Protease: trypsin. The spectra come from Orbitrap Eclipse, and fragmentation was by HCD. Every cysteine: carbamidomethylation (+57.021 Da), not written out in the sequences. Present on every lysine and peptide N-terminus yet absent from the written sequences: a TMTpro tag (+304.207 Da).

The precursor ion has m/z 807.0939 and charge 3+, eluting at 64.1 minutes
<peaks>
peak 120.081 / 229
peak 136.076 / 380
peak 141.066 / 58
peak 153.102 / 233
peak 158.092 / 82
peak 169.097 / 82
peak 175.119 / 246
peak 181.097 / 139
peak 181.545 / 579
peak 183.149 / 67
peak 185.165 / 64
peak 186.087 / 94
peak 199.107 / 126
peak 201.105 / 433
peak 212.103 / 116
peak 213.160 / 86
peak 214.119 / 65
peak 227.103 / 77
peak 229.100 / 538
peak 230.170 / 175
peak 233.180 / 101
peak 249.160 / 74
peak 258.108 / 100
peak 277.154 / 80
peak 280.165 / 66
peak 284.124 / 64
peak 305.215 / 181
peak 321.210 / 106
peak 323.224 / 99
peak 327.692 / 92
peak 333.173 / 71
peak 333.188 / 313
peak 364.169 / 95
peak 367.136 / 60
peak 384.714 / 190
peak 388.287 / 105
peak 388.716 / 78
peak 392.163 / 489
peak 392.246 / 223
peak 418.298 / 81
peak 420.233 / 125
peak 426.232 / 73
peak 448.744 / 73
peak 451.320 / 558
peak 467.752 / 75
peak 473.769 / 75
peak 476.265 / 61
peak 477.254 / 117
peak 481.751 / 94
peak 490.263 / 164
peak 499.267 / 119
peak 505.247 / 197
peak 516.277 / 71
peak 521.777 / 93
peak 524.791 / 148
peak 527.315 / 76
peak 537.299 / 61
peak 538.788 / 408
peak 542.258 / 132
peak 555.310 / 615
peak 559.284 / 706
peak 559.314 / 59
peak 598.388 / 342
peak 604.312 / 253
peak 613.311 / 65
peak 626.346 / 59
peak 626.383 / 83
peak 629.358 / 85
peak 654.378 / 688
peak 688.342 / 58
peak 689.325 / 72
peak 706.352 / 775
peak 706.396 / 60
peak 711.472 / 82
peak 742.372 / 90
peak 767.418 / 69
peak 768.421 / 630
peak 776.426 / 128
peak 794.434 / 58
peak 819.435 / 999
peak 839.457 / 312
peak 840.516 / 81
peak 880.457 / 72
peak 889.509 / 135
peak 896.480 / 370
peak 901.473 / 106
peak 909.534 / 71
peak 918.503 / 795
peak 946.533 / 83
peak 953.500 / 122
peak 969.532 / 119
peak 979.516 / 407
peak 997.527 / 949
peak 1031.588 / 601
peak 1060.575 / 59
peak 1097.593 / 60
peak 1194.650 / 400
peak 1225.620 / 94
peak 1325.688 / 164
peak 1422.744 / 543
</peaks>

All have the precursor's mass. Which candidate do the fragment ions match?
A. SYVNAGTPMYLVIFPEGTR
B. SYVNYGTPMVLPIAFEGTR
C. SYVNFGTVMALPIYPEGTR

SYVNAGTPMYLVIFPEGTR, option A.

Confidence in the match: 99%
Fragment annotation: 175.119 (y1), 333.188 (y3), 559.284 (y5), 706.352 (y6), 819.435 (y7), 918.503 (y8), 1031.588 (y9), 1194.650 (y10), 1325.688 (y11), 1422.744 (y12), 392.246 (b1), 555.310 (b2), 654.378 (b3), 768.421 (b4), 839.457 (b5), 896.480 (b6), 997.527 (b7), 1225.620 (b9), 158.092 (y1-NH3), 542.258 (y5-NH3), 688.342 (y6-H2O), 689.325 (y6-NH3), 901.473 (y8-NH3), 537.299 (b2-H2O), 979.516 (b7-H2O), 527.315 (a2), 626.383 (a3), 969.532 (a7), 181.097 (int. TP-H2O), 185.165 (int. LV-CO), 186.087 (int. NA), 199.107 (int. TP), 201.105 (int. PM-CO), 213.160 (int. LV), 214.119 (int. VN), 227.103 (int. PE), 229.100 (int. PM), 249.160 (int. YL-CO), 277.154 (int. YL), 284.124 (int. PEG), 392.163 (int. PMY), 505.247 (int. PMYL), 604.312 (int. PMYLV), 120.081 (imm F), 136.076 (imm Y), 305.215 (cleaved tag)